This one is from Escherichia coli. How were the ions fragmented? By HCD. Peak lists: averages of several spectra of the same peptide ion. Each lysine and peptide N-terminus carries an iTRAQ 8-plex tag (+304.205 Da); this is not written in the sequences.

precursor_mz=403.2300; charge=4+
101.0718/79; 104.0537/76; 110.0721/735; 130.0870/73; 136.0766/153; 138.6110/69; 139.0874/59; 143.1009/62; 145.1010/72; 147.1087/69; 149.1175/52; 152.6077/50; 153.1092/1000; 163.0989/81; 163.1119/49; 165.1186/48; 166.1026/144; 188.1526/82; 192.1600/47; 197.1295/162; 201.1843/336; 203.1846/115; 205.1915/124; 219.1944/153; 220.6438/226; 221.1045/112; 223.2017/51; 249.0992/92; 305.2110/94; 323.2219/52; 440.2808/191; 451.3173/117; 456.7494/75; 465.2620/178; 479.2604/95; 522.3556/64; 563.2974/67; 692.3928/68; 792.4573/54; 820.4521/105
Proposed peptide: Q[Gln->pyro-Glu]LYQHMAK
Probability correct: 99%
Elemental formula: C59[13C]14H116N18[15N]2O18S; Calculated monoisotopic mass: 1608.8908 Da; Explained intensity: 30%; From protein: Z-ring associated protein G (zapG, P0ADW3); Location: 72-79
Annotation: 101.0718 immonium Q, 104.0537 immonium M, 110.0721 immonium H, 136.0766 immonium Y, 305.2110 whole tag, 451.3173 y1+, 479.2604 b5++, 522.3556 y2+, 692.3928 b3+, 792.4573 a4+, 820.4521 b4+